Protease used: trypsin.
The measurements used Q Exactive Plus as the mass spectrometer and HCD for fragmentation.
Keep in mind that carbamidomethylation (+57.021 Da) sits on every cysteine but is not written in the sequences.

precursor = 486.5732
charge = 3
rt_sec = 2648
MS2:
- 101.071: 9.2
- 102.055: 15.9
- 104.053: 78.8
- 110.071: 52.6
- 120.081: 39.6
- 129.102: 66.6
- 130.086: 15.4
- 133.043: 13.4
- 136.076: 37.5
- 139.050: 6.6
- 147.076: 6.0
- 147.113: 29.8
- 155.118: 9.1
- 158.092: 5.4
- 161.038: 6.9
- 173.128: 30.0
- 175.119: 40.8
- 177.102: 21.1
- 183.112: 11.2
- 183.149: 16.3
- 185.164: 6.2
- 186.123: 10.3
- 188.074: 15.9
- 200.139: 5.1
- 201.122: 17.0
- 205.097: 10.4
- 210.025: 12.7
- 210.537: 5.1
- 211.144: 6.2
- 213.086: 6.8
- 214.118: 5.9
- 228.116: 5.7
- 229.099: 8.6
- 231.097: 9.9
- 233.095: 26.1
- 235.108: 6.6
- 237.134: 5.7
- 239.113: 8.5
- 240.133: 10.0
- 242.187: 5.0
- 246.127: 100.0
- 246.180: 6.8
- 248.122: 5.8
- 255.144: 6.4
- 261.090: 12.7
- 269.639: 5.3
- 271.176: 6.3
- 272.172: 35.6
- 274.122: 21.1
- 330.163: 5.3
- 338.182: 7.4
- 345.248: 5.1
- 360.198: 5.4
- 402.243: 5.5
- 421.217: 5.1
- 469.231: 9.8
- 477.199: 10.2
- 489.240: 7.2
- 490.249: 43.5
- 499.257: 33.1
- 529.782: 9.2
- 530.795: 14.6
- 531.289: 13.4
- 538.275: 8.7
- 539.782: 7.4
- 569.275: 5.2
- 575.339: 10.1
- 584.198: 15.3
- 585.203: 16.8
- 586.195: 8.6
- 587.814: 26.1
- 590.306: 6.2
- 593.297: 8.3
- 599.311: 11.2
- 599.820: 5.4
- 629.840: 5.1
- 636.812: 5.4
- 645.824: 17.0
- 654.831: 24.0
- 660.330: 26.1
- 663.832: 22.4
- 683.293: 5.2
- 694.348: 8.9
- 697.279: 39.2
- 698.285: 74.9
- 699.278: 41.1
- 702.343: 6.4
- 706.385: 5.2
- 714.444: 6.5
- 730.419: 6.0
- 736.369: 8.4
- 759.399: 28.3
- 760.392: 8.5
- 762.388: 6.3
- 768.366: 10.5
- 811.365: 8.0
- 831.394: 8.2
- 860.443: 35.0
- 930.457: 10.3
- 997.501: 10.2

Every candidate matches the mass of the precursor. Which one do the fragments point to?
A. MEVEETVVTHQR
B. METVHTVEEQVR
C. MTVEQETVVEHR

B
b and y ion matches: 4 for A, 11 for B and 5 for C.

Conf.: 99%
Peak labels: 175.119: y_1, 402.243: y_3, 531.289: y_4, 660.330: y_5, 759.399: y_6, 860.443: y_7, 997.501: y_8, 499.257: y_8++, 599.311: y_10++, 663.832: y_11++, 261.090: b_2, 158.092: y_1-NH3, 490.249: y_8-H2O++, 539.782: y_9-H2O++, 590.306: y_10-H2O++, 654.831: y_11-H2O++, 233.095: a_2, 330.163: ETV internal, 338.182: TVH internal, 101.071: imm(Q), 102.055: imm(E), 104.053: imm(M), 110.071: imm(H)
Another precursor seems to contribute: LSSIKVENVEANR, charge 3, m/z 486.94; its peaks: 201.122: b_2, 360.198: y_3, 489.240: y_4, 831.394: y_7, 930.457: y_8